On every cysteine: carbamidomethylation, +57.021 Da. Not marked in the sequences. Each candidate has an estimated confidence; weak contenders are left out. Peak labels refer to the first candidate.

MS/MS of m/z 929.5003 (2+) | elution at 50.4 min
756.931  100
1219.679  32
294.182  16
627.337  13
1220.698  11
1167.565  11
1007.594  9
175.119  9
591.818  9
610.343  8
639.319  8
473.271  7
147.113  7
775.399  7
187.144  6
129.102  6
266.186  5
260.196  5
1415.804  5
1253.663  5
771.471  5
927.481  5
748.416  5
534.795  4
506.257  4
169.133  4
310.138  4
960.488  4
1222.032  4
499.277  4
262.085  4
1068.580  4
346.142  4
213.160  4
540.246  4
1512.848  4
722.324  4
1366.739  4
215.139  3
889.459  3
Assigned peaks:
y1 147.113
y2 260.196
y8 771.471
y10 1007.594
y12 1219.679
y12++ 610.343
y14 1415.804
y15 1512.848
y15++ 756.931
b3 346.142
b5 540.246
b6 639.319
y1-H2O 129.102
y15-NH3++ 748.416
internal VL 213.160
internal PPV 294.182
internal DPP 310.138
internal PPVPD 506.257
Peptide: VMDPPVPDHVLAAANALK [0.90]
PTMs: none
Calculated monoisotopic mass: 1856.9819 Da
Mass error: +2.3 ppm
Backbone bonds with an ion: 8 of 17
Protein match: Adrenodoxin reductase (FRAAL2849, Q0RLW0)
Location: 294-311
Species: Frankia alni
Order taken from the database: V1-D3, P7-D8, H9-V10, L11-A16

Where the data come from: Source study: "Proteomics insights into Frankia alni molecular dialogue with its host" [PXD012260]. Sample origin: Frankia alni ACN14a. Sample conditions: strain: ACN14a. Cleavage enzyme: trypsin. The instrument used was Q Exactive.